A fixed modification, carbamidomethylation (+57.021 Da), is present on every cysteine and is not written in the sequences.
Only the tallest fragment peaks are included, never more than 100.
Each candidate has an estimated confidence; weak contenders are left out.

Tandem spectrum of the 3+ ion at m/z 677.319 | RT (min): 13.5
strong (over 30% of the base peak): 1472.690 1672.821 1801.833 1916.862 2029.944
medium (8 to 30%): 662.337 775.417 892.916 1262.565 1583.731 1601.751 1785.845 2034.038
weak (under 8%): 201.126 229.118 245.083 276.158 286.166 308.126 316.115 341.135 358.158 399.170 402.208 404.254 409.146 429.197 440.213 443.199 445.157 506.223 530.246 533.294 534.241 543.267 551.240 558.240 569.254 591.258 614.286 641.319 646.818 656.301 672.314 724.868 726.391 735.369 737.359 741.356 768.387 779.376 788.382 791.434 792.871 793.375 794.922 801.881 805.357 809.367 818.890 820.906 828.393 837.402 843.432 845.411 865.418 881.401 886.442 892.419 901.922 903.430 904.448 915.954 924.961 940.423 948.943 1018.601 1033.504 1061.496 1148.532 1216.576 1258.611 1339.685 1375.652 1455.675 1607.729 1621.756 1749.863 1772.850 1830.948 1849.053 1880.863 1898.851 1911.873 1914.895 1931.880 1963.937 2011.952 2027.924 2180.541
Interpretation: IDEAEPLNDEELEEKEK, probability 0.99
Modifications: none; Intensity explained: 66%; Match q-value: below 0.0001; From protein: SWI/SNF-related matrix-associated actin-dependent regulator of chromatin subfamily A member 5 (Smarca5, Q91ZW3); Position in protein: 819-835; Taxon: Mus musculus
Labelled peaks: 276.158 = y2, 404.254 = y3, 533.294 = y4, 662.337 = y5, 775.417 = y6, 904.448 = y7, 1033.504 = y8, 1148.532 = y9, 1262.565 = y10, 1375.652 = y11, 1472.690 = y12, 1601.751 = y13, 1801.833 = y15, 1916.862 = y16, 229.118 = b2, 358.158 = b3, 429.197 = b4, 558.240 = b5, 768.387 = b7, 886.442 = y7-H2O, 1455.675 = y12-NH3, 1583.731 = y13-H2O, 792.871 = y13-NH3^2, 828.393 = y14-NH3^2, 892.419 = y15-H2O^2, 892.916 = y15-NH3^2, 1898.851 = y16-H2O, 201.126 = a2, 530.246 = a5, 2029.944 = prec, 316.115 = int. DEA, 440.213 = int. PLND, 445.157 = int. DEAE, 569.254 = int. PLNDE

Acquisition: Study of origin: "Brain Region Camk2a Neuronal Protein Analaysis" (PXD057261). Sample source (organism): Mus musculus. Recorded for this sample: extract: BONCAT-labelled protein enrichment (DBCO beads). The protease used was trypsin. Instrument = timsTOF Pro.